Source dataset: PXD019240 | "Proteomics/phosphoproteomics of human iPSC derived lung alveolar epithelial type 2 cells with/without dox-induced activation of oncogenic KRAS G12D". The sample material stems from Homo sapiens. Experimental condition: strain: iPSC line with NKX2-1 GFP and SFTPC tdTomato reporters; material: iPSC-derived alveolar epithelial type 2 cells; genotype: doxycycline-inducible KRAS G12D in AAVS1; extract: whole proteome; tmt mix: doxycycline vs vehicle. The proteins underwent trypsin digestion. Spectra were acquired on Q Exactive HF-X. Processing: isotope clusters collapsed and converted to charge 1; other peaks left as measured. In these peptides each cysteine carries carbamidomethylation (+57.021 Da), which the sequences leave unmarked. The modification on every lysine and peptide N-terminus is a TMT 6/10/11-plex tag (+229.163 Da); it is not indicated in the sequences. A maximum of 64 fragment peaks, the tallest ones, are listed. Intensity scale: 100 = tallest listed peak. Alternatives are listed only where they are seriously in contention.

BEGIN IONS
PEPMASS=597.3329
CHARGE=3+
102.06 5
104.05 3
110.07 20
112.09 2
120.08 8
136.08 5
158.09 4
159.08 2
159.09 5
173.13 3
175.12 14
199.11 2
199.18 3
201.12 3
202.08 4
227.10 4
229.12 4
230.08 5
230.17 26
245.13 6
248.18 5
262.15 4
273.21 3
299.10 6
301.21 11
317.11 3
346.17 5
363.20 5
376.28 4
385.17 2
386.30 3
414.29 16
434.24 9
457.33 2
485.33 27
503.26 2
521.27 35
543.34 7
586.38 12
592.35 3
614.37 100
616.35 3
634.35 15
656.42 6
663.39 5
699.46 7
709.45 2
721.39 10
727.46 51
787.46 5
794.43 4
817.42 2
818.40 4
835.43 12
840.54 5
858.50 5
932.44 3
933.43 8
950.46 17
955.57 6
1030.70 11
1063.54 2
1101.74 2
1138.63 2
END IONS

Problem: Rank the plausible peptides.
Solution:
#1 ALAELIDNSLSATSR - near certain, 99%

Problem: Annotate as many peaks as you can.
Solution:
y1 175.12
y2 262.15
y3 363.20
y4 434.24
y5 521.27
y6 634.35
y7 721.39
y8 835.43
y9 950.46
y10 1063.54
b1 301.21
b2 414.29
b3 485.33
b4 614.37
b5 727.46
b6 840.54
b7 955.57
y1-17 158.09
y2-17 245.13
y3-17 346.17
y5-18 503.26
y8-18 817.42
y8-17 818.40
y9-18 932.44
y9-17 933.43
b5-18 709.45
b9-18 1138.63
a1 273.21
a2 386.30
a3 457.33
a4 586.38
a5 699.46
int SA 159.08
int SL-28 173.13
int SL 201.12
int NS 202.08
int ID 229.12
int DN 230.08
int DNS-18 299.10
int DNS 317.11
imm E 102.06
imm R-17 112.09
whole tag 230.17

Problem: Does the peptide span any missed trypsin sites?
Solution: No site was missed.

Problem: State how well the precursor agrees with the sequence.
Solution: The error is -0.9 ppm relative to the theoretical m/z of 597.3334.

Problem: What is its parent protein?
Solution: Structural maintenance of chromosomes flexible hinge domain-containing protein 1 (SMCHD1, A6NHR9), residues 144 to 158.

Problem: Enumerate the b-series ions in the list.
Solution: b1, b2, b3, b4, b5, b6 and b7.